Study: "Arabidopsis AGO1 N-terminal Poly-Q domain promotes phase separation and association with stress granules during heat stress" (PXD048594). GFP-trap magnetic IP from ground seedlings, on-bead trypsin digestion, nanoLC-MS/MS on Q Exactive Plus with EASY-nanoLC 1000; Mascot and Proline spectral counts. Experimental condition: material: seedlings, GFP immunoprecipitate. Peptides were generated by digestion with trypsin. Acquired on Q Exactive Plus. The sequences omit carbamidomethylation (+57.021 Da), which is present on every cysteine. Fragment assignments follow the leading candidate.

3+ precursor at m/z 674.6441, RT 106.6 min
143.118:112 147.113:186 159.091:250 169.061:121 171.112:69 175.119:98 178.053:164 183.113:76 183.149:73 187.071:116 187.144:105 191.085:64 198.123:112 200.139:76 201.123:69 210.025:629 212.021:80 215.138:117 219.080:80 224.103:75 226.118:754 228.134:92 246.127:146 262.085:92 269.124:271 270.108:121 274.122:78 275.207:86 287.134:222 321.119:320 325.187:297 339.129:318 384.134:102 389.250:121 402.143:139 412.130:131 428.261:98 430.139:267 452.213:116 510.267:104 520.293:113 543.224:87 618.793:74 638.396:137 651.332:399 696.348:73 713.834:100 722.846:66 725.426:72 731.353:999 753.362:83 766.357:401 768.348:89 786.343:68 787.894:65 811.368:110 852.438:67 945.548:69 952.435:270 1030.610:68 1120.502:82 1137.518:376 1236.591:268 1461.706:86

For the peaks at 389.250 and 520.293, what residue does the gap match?
Subtraction gives 131.043, which matches the residue mass of methionine (M) (131.040).

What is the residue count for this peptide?
17 residues in total.

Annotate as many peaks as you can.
[(147.113, "y1 +K"), (275.207, "y2 +K"), (389.250, "y3 +N"), (520.293, "y4 +M"), (651.332, "y5 +M"), (766.357, "y6 +N[+0.9840]"), (952.435, "y7 +W"), (1137.518, "y9 +GQ"), (1236.591, "y10 +V"), (618.793, "y10^2"), (1461.706, "y12 +PQ"), (731.353, "y12^2"), (787.894, "y13^2 +L"), (187.071, "b2 +EG"), (786.343, "b7"), (1120.502, "y9-NH3"), (722.846, "y12-NH3^2"), (169.061, "b2-H2O"), (270.108, "b3-H2O"), (430.139, "b4-H2O"), (543.224, "b5-H2O"), (198.123, "PQ-CO internal"), (200.139, "QV-CO internal"), (226.118, "PQ internal"), (228.134, "QV internal"), (246.127, "CL-CO internal"), (262.085, "TC internal"), (274.122, "CL internal"), (325.187, "PQV internal"), (510.267, "PQVGQ internal"), (696.348, "PQVGQW internal"), (159.091, "immonium W")]

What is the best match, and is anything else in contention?
EGTCLPQVGQWN[+0.9840]MMNKK
Conf.: near certain